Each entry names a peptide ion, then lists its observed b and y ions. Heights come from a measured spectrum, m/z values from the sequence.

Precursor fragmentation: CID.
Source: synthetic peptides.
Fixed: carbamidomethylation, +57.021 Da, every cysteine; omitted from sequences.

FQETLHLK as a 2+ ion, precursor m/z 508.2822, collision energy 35
mz[147.113]=1 "y1"
mz[260.197]=7 "y2"
mz[276.134]=32 "b2"
mz[397.256]=7 "y3"
mz[405.177]=7 "b3"
mz[434.748]=9 "y7++"
mz[435.229]=9 "b7++"
mz[611.388]=20 "y5"
mz[619.309]=2 "b5"
mz[740.430]=100 "y6"
mz[756.367]=8 "b6"
mz[868.489]=2 "y7"
mz[869.452]=10 "b7"

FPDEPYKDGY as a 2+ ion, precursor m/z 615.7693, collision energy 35
mz[182.081]=3 "y1"
mz[239.103]=3 "y2"
mz[245.128]=10 "b2"
mz[354.130]=3 "y3"
mz[360.155]=12 "b3"
mz[371.674]=9 "y6++"
mz[436.195]=1 "y7++"
mz[439.208]=1 "b7++"
mz[482.225]=9 "y4"
mz[489.198]=36 "b4"
mz[496.722]=8 "b8++"
mz[525.232]=10 "b9++"
mz[542.235]=100 "y9++"
mz[586.251]=1 "b5"
mz[645.288]=4 "y5"
mz[742.341]=85 "y6"
mz[749.314]=7 "b6"
mz[871.383]=13 "y7"
mz[877.409]=14 "b7"
mz[986.410]=31 "y8"
mz[992.436]=4 "b8"
mz[1049.457]=7 "b9"
mz[1083.463]=6 "y9"

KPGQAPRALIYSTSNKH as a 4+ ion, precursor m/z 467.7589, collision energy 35
mz[156.077]=4 "y1"
mz[206.121]=1 "b4++"
mz[225.114]=1 "y6+++"
mz[226.155]=1 "b2"
mz[243.127]=2 "y4++"
mz[245.814]=1 "b7+++"
mz[269.493]=1 "b8+++"
mz[279.468]=1 "y7+++"
mz[283.176]=1 "b3"
mz[284.172]=1 "y2"
mz[293.651]=3 "y5++"
mz[307.187]=1 "b9+++"
mz[317.163]=1 "y8+++"
mz[337.167]=4 "y6++"
mz[344.882]=1 "b10+++"
mz[354.857]=1 "y9+++"
mz[368.217]=1 "b7++"
mz[378.536]=1 "y10+++"
mz[398.215]=2 "y3"
mz[399.236]=1 "b11+++"
mz[403.735]=1 "b8++"
mz[411.235]=1 "b4"
mz[418.698]=4 "y7++"
mz[428.247]=1 "b12+++"
mz[430.570]=1 "y11+++"
mz[460.277]=4 "b9++"
mz[462.921]=1 "y12+++"
mz[475.241]=1 "y8++"
mz[482.272]=1 "b5"
mz[485.247]=5 "y4"
mz[490.940]=1 "b14+++"
mz[516.819]=29 "b10++"
mz[528.955]=1 "b15+++"
mz[529.286]=1 "y14+++"
mz[548.294]=7 "y15+++"
mz[567.301]=1 "y10++"
mz[579.325]=1 "b6"
mz[580.644]=100 "y16+++"
mz[586.294]=5 "y5"
mz[598.351]=16 "b11++"
mz[641.867]=5 "b12++"
mz[645.352]=1 "y11++"
mz[673.326]=6 "y6"
mz[692.391]=1 "b13++"
mz[693.878]=1 "y12++"
mz[729.397]=2 "y13++"
mz[735.426]=1 "b7"
mz[735.907]=1 "b14++"
mz[792.928]=7 "b15++"
mz[793.426]=7 "y14++"
mz[821.937]=1 "y15++"
mz[836.390]=1 "y7"
mz[919.547]=1 "b9"
mz[949.474]=1 "y8"
mz[1032.631]=1 "b10"
mz[1062.558]=1 "y9"
mz[1133.595]=1 "y10"
mz[1195.695]=1 "b11"
mz[1457.786]=1 "y13"

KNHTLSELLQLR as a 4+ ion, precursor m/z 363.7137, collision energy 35
mz[122.076]=1 "b2++"
mz[144.605]=1 "y2++"
mz[175.119]=1 "y1"
mz[208.634]=4 "y3++"
mz[241.130]=1 "b4++"
mz[243.145]=1 "b2"
mz[265.176]=4 "y4++"
mz[270.808]=1 "b7+++"
mz[288.203]=14 "y2"
mz[297.672]=1 "b5++"
mz[308.503]=1 "b8+++"
mz[321.719]=1 "y5++"
mz[341.188]=1 "b6++"
mz[346.198]=17 "b9+++"
mz[380.204]=1 "b3"
mz[386.240]=1 "y6++"
mz[388.884]=11 "b10+++"
mz[405.709]=7 "b7++"
mz[416.262]=37 "y3"
mz[426.579]=1 "b11+++"
mz[462.251]=100 "b8++"
mz[481.252]=1 "b4"
mz[486.298]=1 "y8++"
mz[518.793]=20 "b9++"
mz[529.346]=2 "y4"
mz[536.822]=1 "y9++"
mz[582.822]=2 "b10++"
mz[594.336]=1 "b5"
mz[639.364]=1 "b11++"
mz[681.368]=1 "b6"
mz[771.472]=1 "y6"
mz[810.410]=1 "b7"
mz[923.495]=1 "b8"

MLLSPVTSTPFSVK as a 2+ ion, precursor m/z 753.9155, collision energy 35
mz[245.132]=7 "b2"
mz[246.181]=1 "y2"
mz[333.213]=1 "y3"
mz[358.216]=8 "b3"
mz[383.211]=1 "y7++"
mz[445.248]=18 "b4"
mz[480.282]=1 "y4"
mz[483.269]=1 "y9++"
mz[531.795]=18 "y10++"
mz[542.301]=1 "b5"
mz[575.311]=14 "y11++"
mz[577.334]=14 "y5"
mz[631.853]=9 "y12++"
mz[641.369]=5 "b6"
mz[678.382]=8 "y6"
mz[688.395]=2 "y13++"
mz[742.417]=3 "b7"
mz[765.414]=10 "y7"
mz[829.449]=3 "b8"
mz[866.462]=15 "y8"
mz[930.496]=4 "b9"
mz[965.530]=5 "y9"
mz[1027.549]=1 "b10"
mz[1062.583]=100 "y10"
mz[1149.615]=33 "y11"
mz[1174.618]=1 "b11"
mz[1261.650]=1 "b12"
mz[1262.699]=14 "y12"
mz[1360.718]=3 "b13"
mz[1375.783]=1 "y13"

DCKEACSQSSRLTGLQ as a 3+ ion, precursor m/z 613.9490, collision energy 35
mz[260.160]=1 "y2"
mz[267.105]=1 "b4++"
mz[276.065]=1 "b2"
mz[317.182]=3 "y3"
mz[344.211]=1 "y6++"
mz[382.639]=1 "b6++"
mz[404.160]=1 "b3"
mz[418.230]=3 "y4"
mz[426.155]=1 "b7++"
mz[431.243]=1 "y8++"
mz[490.184]=3 "b8++"
mz[495.272]=1 "y9++"
mz[531.314]=3 "y5"
mz[533.202]=1 "b4"
mz[533.700]=2 "b9++"
mz[538.788]=3 "y10++"
mz[604.240]=3 "b5"
mz[618.804]=1 "y11++"
mz[654.322]=1 "y12++"
mz[655.267]=4 "b11++"
mz[687.415]=2 "y6"
mz[711.809]=12 "b12++"
mz[718.844]=2 "y13++"
mz[762.333]=22 "b13++"
mz[764.270]=2 "b6"
mz[774.447]=3 "y7"
mz[782.891]=4 "y14++"
mz[790.843]=16 "b14++"
mz[847.385]=100 "b15++"
mz[851.302]=1 "b7"
mz[861.479]=3 "y8"
mz[979.361]=1 "b8"
mz[989.537]=1 "y9"
mz[1066.393]=1 "b9"
mz[1076.569]=1 "y10"
mz[1153.425]=1 "b10"
mz[1236.600]=1 "y11"
mz[1307.637]=1 "y12"
mz[1309.526]=1 "b11"

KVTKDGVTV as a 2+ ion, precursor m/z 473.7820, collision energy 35
mz[219.134]=30 "y2"
mz[228.171]=10 "b2"
mz[229.160]=2 "b4++"
mz[315.184]=1 "b6++"
mz[318.202]=1 "y3"
mz[329.218]=7 "b3"
mz[360.200]=1 "y7++"
mz[364.719]=2 "b7++"
mz[375.224]=4 "y4"
mz[409.735]=1 "y8++"
mz[415.243]=31 "b8++"
mz[457.313]=7 "b4"
mz[490.251]=1 "y5"
mz[572.340]=7 "b5"
mz[618.346]=7 "y6"
mz[629.362]=1 "b6"
mz[719.393]=100 "y7"
mz[728.430]=35 "b7"
mz[818.462]=87 "y8"
mz[829.478]=6 "b8"

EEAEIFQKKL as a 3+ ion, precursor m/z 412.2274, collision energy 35
mz[132.102]=1 "y1"
mz[258.679]=1 "y4++"
mz[259.092]=1 "b2"
mz[260.197]=1 "y2"
mz[330.130]=1 "b3"
mz[332.213]=34 "y5++"
mz[388.755]=100 "y6++"
mz[453.276]=35 "y7++"
mz[459.172]=1 "b4"
mz[488.243]=1 "b8++"
mz[488.795]=66 "y8++"
mz[516.350]=1 "y4"
mz[552.290]=1 "b9++"
mz[553.316]=1 "y9++"
mz[572.256]=1 "b5"
mz[663.419]=1 "y5"
mz[719.325]=1 "b6"
mz[776.503]=1 "y6"
mz[975.478]=1 "b8"

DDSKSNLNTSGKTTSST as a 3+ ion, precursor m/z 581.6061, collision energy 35
mz[207.098]=6 "y2"
mz[231.061]=10 "b2"
mz[267.114]=1 "b5++"
mz[294.130]=3 "y3"
mz[318.093]=3 "b3"
mz[324.135]=1 "b6++"
mz[341.174]=1 "y7++"
mz[380.677]=3 "b7++"
mz[384.690]=10 "y8++"
mz[395.177]=4 "y4"
mz[435.214]=21 "y9++"
mz[437.699]=14 "b8++"
mz[446.188]=6 "b4"
mz[488.223]=78 "b9++"
mz[492.236]=22 "y10++"
mz[496.225]=10 "y5"
mz[531.739]=57 "b10++"
mz[533.220]=20 "b5"
mz[548.778]=25 "y11++"
mz[560.249]=67 "b11++"
mz[605.799]=5 "y12++"
mz[624.297]=17 "b12++"
mz[624.320]=17 "y6"
mz[647.263]=13 "b6"
mz[649.315]=9 "y13++"
mz[674.821]=12 "b13++"
mz[681.341]=88 "y7"
mz[713.363]=9 "y14++"
mz[725.344]=33 "b14++"
mz[756.879]=31 "y15++"
mz[760.347]=53 "b7"
mz[768.373]=100 "y8"
mz[768.860]=100 "b15++"
mz[812.376]=100 "b16++"
mz[814.392]=4 "y16++"
mz[869.421]=24 "y9"
mz[874.390]=28 "b8"
mz[975.438]=5 "b9"
mz[983.464]=5 "y10"
mz[1062.470]=1 "b10"
mz[1096.548]=1 "y11"
mz[1119.491]=1 "b11"

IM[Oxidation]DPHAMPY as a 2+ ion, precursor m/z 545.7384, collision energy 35
mz[182.081]=7 "y1"
mz[261.127]=4 "b2"
mz[279.134]=81 "y2"
mz[305.636]=1 "b5++"
mz[309.639]=1 "y5++"
mz[341.155]=4 "b6++"
mz[358.165]=1 "y6++"
mz[376.154]=15 "b3"
mz[406.675]=6 "b7++"
mz[410.174]=14 "y3"
mz[415.679]=1 "y7++"
mz[455.202]=16 "b8++"
mz[473.206]=2 "b4"
mz[481.212]=3 "y4"
mz[489.196]=3 "y8++"
mz[610.265]=6 "b5"
mz[618.270]=3 "y5"
mz[681.302]=10 "b6"
mz[715.323]=20 "y6"
mz[812.343]=100 "b7"
mz[830.350]=16 "y7"
mz[909.396]=4 "b8"
mz[977.386]=4 "y8"

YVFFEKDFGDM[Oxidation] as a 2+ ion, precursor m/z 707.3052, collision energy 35
mz[263.139]=26 "b2"
mz[281.080]=4 "y2"
mz[338.102]=16 "y3"
mz[410.207]=24 "b3"
mz[429.171]=11 "y7++"
mz[465.224]=5 "b7++"
mz[485.170]=10 "y4"
mz[557.276]=7 "b4"
mz[567.269]=14 "b9++"
mz[576.239]=87 "y9++"
mz[600.197]=20 "y5"
mz[624.782]=86 "b10++"
mz[686.318]=35 "b5"
mz[728.292]=26 "y6"
mz[814.413]=2 "b6"
mz[857.335]=36 "y7"
mz[929.440]=23 "b7"
mz[1004.403]=42 "y8"
mz[1076.509]=31 "b8"
mz[1133.530]=19 "b9"
mz[1151.471]=100 "y9"
mz[1248.557]=38 "b10"
mz[1250.540]=1 "y10"

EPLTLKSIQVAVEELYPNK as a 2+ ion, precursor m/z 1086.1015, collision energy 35
mz[340.187]=3 "b3"
mz[358.208]=27 "y3"
mz[505.798]=2 "b9++"
mz[521.272]=17 "y4"
mz[554.318]=7 "b5"
mz[555.332]=2 "b10++"
mz[634.356]=16 "y5"
mz[640.385]=2 "b12++"
mz[645.340]=6 "y11++"
mz[682.413]=10 "b6"
mz[704.906]=3 "b13++"
mz[745.398]=3 "y13++"
mz[763.398]=15 "y6"
mz[769.427]=10 "b14++"
mz[769.445]=10 "b7"
mz[809.446]=13 "y14++"
mz[825.969]=12 "b15++"
mz[865.988]=10 "y15++"
mz[882.529]=16 "b8"
mz[892.441]=27 "y7"
mz[907.501]=11 "b16++"
mz[916.512]=28 "y16++"
mz[973.054]=16 "y17++"
mz[991.509]=34 "y8"
mz[1010.588]=20 "b9"
mz[1013.049]=22 "b18++"
mz[1021.580]=92 "y18++"
mz[1062.547]=71 "y9"
mz[1109.656]=7 "b10"
mz[1161.615]=22 "y10"
mz[1180.694]=6 "b11"
mz[1279.762]=7 "b12"
mz[1289.674]=47 "y11"
mz[1402.758]=18 "y12"
mz[1408.805]=11 "b13"
mz[1489.790]=100 "y13"
mz[1537.847]=4 "b14"
mz[1617.885]=35 "y14"
mz[1650.931]=19 "b15"
mz[1730.969]=7 "y15"
mz[1813.995]=44 "b16"
mz[1832.016]=4 "y16"
mz[1911.047]=2 "b17"